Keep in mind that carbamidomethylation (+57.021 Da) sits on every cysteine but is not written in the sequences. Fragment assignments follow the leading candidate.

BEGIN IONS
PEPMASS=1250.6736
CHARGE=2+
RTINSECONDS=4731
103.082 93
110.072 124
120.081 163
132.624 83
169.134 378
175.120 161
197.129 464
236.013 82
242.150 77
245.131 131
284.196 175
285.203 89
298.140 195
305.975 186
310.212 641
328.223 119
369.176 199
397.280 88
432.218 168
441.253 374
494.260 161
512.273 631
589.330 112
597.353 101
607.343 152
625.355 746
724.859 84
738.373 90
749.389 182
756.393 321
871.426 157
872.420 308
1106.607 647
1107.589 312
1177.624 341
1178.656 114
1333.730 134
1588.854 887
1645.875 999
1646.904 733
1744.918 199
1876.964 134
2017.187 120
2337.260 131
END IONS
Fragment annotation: no assignments
Best hit: unassigned

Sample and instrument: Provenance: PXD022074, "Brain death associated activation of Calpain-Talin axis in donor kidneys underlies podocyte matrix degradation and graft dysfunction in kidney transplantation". Source species: Homo sapiens. Sample conditions: run type: fraction series; material: kidney cortex biopsy, pooled; fraction: gel slice 10. Proteolysis was carried out with trypsin. Measurements were performed with Q Exactive HF as the instrument.